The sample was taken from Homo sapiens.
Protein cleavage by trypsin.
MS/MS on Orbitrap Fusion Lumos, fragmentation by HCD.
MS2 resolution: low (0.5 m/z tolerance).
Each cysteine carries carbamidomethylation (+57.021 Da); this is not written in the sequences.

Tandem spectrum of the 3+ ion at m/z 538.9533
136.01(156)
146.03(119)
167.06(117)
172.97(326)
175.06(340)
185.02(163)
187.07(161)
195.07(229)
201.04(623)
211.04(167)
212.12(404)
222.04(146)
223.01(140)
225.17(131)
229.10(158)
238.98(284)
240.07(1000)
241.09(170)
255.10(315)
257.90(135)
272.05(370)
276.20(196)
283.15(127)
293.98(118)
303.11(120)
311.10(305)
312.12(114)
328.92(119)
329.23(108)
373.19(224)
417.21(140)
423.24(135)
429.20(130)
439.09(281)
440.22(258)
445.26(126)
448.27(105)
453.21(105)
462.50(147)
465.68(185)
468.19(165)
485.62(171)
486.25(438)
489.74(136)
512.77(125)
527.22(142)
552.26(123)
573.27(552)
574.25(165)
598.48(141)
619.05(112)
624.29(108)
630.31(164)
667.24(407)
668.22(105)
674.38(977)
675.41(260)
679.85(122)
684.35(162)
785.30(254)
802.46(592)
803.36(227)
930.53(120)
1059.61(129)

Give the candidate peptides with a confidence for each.
QQAEVEKQTSLTPR
ID confidence: 99%

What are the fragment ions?
y1	175.06
y2	272.05
y3	373.19
y3++	187.07
y4	486.25
y5	573.27
y6	674.38
y7	802.46
y8	930.53
y8++	465.68
y9	1059.61
y12++	679.85
y2-NH3	255.10
b2-NH3	240.07
b6-H2O	667.24
b9-H2O++	512.77
a2	229.10
a4	429.20
y8+++ or b3-NH3	311.10
y5 iso1	574.25
y6 iso1	675.41
y7 iso1	803.36

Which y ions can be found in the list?
y1, y2, y3, y4, y5, y6, y7, y8, y9 and y12.

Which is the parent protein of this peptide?
ATP-dependent clpX-like chaperone, mitochondrial (CLPX, O76031), residues 211 to 224.